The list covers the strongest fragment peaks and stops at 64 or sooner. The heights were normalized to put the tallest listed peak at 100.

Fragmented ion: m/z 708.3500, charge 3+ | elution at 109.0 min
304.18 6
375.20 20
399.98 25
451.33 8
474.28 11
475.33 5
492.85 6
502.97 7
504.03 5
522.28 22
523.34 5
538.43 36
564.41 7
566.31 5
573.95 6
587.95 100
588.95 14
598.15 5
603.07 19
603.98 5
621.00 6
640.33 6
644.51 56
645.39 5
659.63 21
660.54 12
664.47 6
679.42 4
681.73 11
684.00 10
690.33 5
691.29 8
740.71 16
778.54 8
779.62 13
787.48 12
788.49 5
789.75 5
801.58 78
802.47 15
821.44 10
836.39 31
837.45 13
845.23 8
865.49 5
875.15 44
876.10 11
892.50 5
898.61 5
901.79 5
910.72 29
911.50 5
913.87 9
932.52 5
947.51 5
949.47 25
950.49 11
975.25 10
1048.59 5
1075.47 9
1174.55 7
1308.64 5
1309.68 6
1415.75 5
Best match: (tmtpro)-GYDFC(cam)QVLQWFAER
Reliability: secure, 99%
Modified residues: a TMTpro tag on the N-terminus and carbamidomethylation on C5; Molecular formula: C92[13C]7H140N22[15N]2O26S; Monoisotopic mass: 2122.0267 Da; Precursor mass error: +0.7 ppm; Backbone bonds with an ion: 11 of 13; From protein: EH domain-containing protein 4 (EHD4, Q9H223); Location: 171-184
Annotation:
mz,ion
304.18,y2
375.20,y3
522.28,y4
836.39,y6
949.47,y7
1048.59,y8
640.33,b3
787.48,b4
947.51,b5
474.28,b5++
1075.47,b6
538.43,b6++
1174.55,b7
587.95,b7++
644.51,b8++
1415.75,b9
801.58,b10++
875.15,b11++
910.72,b12++
975.25,b13++
690.33,y5-H2O
691.29,y5-NH3
523.34,y4 isotope
788.49,b4 isotope
837.45,y6 isotope
950.49,y7 isotope

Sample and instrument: Species of origin: Homo sapiens. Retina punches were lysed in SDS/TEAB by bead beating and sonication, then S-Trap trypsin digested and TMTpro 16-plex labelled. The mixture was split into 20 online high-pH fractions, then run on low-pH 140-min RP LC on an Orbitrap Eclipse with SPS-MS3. Protein cleavage by trypsin. Tandem mass spectra were obtained on Orbitrap Eclipse by means of CID fragmentation. Low-resolution MS/MS; allow 0.5 m/z on fragment masses.